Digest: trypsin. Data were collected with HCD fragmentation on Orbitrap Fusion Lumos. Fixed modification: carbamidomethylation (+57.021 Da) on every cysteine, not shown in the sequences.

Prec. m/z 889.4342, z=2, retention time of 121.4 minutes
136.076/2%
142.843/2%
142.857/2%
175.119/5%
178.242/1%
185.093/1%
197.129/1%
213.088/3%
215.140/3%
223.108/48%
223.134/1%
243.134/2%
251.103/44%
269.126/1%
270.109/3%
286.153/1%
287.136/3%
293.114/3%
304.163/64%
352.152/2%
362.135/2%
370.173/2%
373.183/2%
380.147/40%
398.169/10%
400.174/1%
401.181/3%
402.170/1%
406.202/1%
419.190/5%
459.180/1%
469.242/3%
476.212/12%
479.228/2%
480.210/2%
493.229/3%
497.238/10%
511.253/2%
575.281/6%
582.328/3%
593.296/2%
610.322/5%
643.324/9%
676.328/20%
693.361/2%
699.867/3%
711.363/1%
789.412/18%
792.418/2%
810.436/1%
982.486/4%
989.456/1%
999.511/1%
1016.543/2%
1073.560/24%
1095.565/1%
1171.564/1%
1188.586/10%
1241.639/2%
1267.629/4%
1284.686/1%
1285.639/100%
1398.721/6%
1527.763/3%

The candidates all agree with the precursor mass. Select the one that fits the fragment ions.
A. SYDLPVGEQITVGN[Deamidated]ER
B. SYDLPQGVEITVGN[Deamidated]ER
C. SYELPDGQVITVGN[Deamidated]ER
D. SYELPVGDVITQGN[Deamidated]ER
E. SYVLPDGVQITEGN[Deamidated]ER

Option: C; peptide: SYELPDGQVITVGN[Deamidated]ER.

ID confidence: 0.99
Peak labels:
1285.639: y_12
304.163: y_2
223.108: a_2
251.103: b_2
380.147: b_3
1073.560: y_10
676.328: y_6
789.412: y_7
476.212: y_4
1188.586: y_11
398.169: int PDGQ
497.238: int PDGQV
643.324: y_12²⁺
1398.721: y_13
575.281: y_5
175.119: y_1
610.322: int PDGQVI
419.190: y_3
1267.629: y_12-H2O
699.867: y_13²⁺
287.136: y_2-NH3
270.109: int PDG
213.088: int PD
401.181: y_3-H2O
293.114: int YE
215.140: int IT
1527.763: y_14
493.229: b_4
362.135: b_3-H2O
352.152: a_3
1016.543: y_9
136.076: imm(Y)
243.134: int EL
1171.564: y_11-NH3
989.456: b_9
185.093: int PD-CO
459.180: y_4-NH3
406.202: int YEL
999.511: y_9-NH3
286.153: y_2-H2O
197.129: int IT-H2O